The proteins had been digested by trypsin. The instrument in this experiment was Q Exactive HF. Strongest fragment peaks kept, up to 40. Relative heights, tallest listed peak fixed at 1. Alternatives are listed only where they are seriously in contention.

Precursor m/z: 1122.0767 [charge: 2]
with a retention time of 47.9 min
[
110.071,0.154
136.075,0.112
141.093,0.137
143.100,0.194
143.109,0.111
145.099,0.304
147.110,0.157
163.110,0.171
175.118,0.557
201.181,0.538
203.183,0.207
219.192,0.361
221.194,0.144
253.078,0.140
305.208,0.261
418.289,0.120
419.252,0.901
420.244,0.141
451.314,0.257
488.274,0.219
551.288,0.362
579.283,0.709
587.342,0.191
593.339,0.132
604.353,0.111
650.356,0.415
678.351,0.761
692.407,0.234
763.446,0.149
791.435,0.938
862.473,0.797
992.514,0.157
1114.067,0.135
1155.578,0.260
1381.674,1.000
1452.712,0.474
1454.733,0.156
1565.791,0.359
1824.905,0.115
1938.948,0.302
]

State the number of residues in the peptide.
A total of 17 residues.

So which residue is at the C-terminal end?
Arginine [R].

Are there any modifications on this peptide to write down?
Yes, the following: an iTRAQ 8-plex tag on the N-terminus and carbamidomethylation on C2.

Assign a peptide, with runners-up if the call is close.
  (itraq8)-NC(cam)VLAPEYGNEVFGTIR (99%)

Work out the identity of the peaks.
136.075 immonium Y, 175.118 y1, 419.252 b1, 551.288 a2, 579.283 b2, 593.339 y5, 650.356 a3, 678.351 b3, 692.407 y6, 763.446 a4, 791.435 b4, 862.473 b5, 992.514 y9, 1155.578 y10, 1381.674 y12, 1452.712 y13, 1565.791 y14, 1824.905 y16

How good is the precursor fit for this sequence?
The theoretical value, m/z 1122.0752, yields a relative error of +1.3 ppm.

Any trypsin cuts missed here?
None.